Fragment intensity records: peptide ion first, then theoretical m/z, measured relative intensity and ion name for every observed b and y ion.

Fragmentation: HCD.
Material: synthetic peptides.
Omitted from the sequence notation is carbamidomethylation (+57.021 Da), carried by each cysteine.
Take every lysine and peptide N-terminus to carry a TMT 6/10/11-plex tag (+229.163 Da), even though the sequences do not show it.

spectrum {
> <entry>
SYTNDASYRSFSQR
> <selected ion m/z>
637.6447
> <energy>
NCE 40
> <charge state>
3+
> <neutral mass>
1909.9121
Ion m/z	Rel. Int.	ion
175.119	66.99	y1
303.178	6.00	y2
317.202	26.00	b1
390.709	4.00	y6^2+
472.241	7.00	y7^2+
480.266	40.99	b2
515.757	4.00	y8^2+
537.278	18.99	y4
551.275	100.00	y9^2+
581.313	29.00	b3
608.789	4.00	y10^2+
624.310	50.98	y5
644.312	7.00	b9^2+
665.810	5.00	y11^2+
687.828	3.00	b10^2+
695.356	24.00	b4
716.334	5.00	y12^2+
761.362	3.00	b11^2+
797.866	8.00	y13^2+
804.878	5.00	b12^2+
810.383	87.01	b5
868.908	14.00	b13^2+
881.420	14.00	b6
968.452	13.00	b7
1101.544	3.00	y9
1131.516	2.00	b8
}

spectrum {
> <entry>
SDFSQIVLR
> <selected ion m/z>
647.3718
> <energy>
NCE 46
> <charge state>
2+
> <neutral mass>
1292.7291
Ion m/z	Rel. Int.	ion
175.119	100.00	y1
288.203	15.00	y2
317.202	14.00	b1
387.271	11.00	y3
432.229	83.98	b2
500.355	7.00	y4
579.298	50.00	b3
628.414	4.00	y5
666.330	54.98	b4
715.446	7.00	y6
794.388	91.99	b5
862.515	31.01	y7
907.472	15.00	b6
977.541	4.00	y8
1006.541	2.00	b7
}

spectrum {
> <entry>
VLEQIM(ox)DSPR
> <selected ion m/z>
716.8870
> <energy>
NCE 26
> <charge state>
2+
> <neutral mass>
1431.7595
Ion m/z	Rel. Int.	ion
175.119	7.00	y1
272.172	9.00	y2
329.239	28.00	b1
359.204	100.00	y3
442.323	14.00	b2
474.231	3.00	y4
571.365	16.00	b3
621.266	2.00	y5
699.424	12.00	b4
734.350	2.00	y6
812.508	11.00	b5
862.409	9.00	y7
959.543	4.00	b6
991.451	9.00	y8
1074.570	50.00	b7
1104.535	21.00	y9
1161.602	12.00	b8
1258.655	1.00	b9
}

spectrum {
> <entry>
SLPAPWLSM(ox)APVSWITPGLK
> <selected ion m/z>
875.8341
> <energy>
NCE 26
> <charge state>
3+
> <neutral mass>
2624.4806
Ion m/z	Rel. Int.	ion
322.221	15.00	y4^2+
372.744	7.50	y5^2+
376.276	12.50	y1
430.286	12.50	b2
546.381	5.00	y3
598.376	42.50	b4
643.434	100.00	y4
663.903	20.00	y10^2+
744.482	82.52	y5
857.566	35.01	y6
881.508	22.50	b6
994.592	22.50	b7
1043.645	20.00	y7
1081.624	10.00	b8
1130.677	15.00	y8
1228.660	10.00	b9
1299.697	32.50	b10
1326.798	17.50	y10
}

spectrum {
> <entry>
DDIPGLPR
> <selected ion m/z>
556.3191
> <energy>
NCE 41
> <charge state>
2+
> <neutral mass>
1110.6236
Ion m/z	Rel. Int.	ion
175.119	20.00	y1
272.172	18.99	y2
345.197	16.00	b1
385.256	2.00	y3
442.277	4.00	y4
460.224	100.00	b2
539.330	27.00	y5
573.308	42.99	b3
652.414	58.01	y6
670.361	6.00	b4
727.382	49.00	b5
767.441	16.00	y7
840.466	10.00	b6
}

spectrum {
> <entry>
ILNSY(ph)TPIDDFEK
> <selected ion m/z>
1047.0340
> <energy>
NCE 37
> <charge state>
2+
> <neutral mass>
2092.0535
Ion m/z	Rel. Int.	ion
343.254	100.00	b1
376.276	73.00	y1
456.338	54.98	b2
505.318	21.00	y2
570.381	39.99	b3
652.387	72.02	y3
657.413	20.00	b4
767.414	48.00	y4
882.441	36.01	y5
900.443	12.00	b5
1001.491	16.00	b6
1092.578	49.00	y7
1193.625	10.00	y8
1211.627	4.00	b8
1326.654	6.00	b9
1441.681	9.00	b10
1523.687	5.00	y10
1637.730	4.00	y11
1750.814	7.00	y12
}

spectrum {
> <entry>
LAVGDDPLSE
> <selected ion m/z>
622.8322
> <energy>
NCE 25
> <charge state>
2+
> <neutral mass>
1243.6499
Ion m/z	Rel. Int.	ion
148.060	17.74	y1
235.092	87.09	y2
343.254	6.45	b1
414.291	11.29	b2
445.229	25.81	y4
513.360	9.68	b3
685.408	11.29	b5
800.435	100.00	b6
897.488	6.45	b7
1010.572	62.87	b8
}

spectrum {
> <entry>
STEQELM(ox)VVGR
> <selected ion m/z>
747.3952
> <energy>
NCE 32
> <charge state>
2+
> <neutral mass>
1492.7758
Ion m/z	Rel. Int.	ion
175.119	52.00	y1
232.140	24.00	y2
317.202	50.00	b1
331.209	18.99	y3
418.250	22.00	b2
430.277	25.00	y4
577.313	4.00	y5
675.351	36.01	b4
690.397	16.00	y6
804.394	100.00	b5
819.439	6.00	y7
917.478	56.01	b6
1064.513	26.00	b7
1076.541	7.00	y9
1163.582	12.00	b8
1177.588	11.00	y10
1262.650	6.00	b9
1319.671	10.00	b10
}

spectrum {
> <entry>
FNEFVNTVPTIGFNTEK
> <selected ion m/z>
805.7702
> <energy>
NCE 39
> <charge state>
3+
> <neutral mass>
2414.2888
Ion m/z	Rel. Int.	ion
376.276	54.00	y1
377.239	8.00	b1
491.282	8.00	b2
505.318	37.99	y2
606.366	34.01	y3
618.345	7.00	y9^2+
620.324	71.00	b3
720.409	37.01	y4
767.393	100.00	b4
866.461	79.00	b5
867.477	62.99	y5
924.499	62.01	y6
980.504	41.99	b6
1081.552	31.01	b7
1180.620	15.00	b8
1235.683	79.98	y9
}

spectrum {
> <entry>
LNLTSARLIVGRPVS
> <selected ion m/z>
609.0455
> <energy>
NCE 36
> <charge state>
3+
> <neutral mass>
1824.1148
Ion m/z	Rel. Int.	ion
302.171	47.36	y3
343.254	52.64	b1
457.297	47.36	b2
493.303	89.45	b7^2+
515.294	63.13	y5
549.845	21.06	b8^2+
570.381	47.36	b3
606.387	89.45	b9^2+
614.362	100.00	y6
655.922	52.64	b10^2+
671.429	52.64	b4
684.432	57.91	b11^2+
684.920	57.91	y13^2+
727.446	84.23	y7
741.941	94.73	y14^2+
840.530	78.96	y8
}

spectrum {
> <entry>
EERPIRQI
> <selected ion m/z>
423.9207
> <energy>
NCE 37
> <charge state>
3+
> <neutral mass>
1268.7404
Ion m/z	Rel. Int.	ion
132.102	49.00	y1
265.176	6.00	y4^2+
313.703	9.00	y5^2+
322.682	72.02	b3^2+
359.213	100.00	b1
391.753	13.00	y6^2+
416.262	31.01	y3
427.750	40.99	b5^2+
456.275	42.99	y7^2+
488.255	50.98	b2
505.801	31.01	b6^2+
529.346	20.00	y4
569.830	8.00	b7^2+
626.398	79.98	y5
}